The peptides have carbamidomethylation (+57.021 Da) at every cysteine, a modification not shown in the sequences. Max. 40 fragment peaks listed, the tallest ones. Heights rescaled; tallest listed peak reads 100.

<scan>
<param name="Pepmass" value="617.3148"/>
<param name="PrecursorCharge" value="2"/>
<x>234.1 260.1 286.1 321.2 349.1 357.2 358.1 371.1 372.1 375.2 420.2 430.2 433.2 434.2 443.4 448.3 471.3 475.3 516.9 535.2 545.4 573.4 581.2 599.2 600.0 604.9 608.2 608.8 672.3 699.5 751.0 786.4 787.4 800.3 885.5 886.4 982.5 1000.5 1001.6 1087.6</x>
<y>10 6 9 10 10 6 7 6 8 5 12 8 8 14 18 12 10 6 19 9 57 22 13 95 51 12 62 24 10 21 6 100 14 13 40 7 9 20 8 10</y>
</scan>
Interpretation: GSGFVSHQSISK (confident, 99%)
PTMs: none; Elemental formula: C53H84N16O18; Monoisotopic mass: 1232.6149 Da; Mass error: +0.1 ppm; Explained intensity: 62%; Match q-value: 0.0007
Explained peaks:
- y2, 234.1
- a4, 321.2
- b4, 349.1
- a5, 420.2
- b5-H2O, 430.2
- y4, 434.2
- y8^2, 443.4
- b5, 448.3
- y9^2, 516.9
- b6, 535.2
- y10^2, 545.4
- p-H2O^2, 608.2
- b7, 672.3
- y6, 699.5
- y7, 786.4
- y7 iso1, 787.4
- b8, 800.3
- y8, 885.5
- y8 iso1, 886.4
- b10-H2O, 982.5
- b10, 1000.5
- b10 iso1, 1001.6
- b11, 1087.6

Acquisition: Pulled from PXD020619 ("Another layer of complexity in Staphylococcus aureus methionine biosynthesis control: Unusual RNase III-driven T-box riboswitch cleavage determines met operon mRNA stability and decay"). Source species: Staphylococcus aureus subsp. aureus str. Newman. Sample details: strain: Newman; material: cells; medium: chemically defined medium without methionine; treatment: methionine addition after methionine deprivation; dose: 10 mM methionine. The protein sample was treated with trypsin for digestion. Fragment m/z values are accurate only to about 0.5.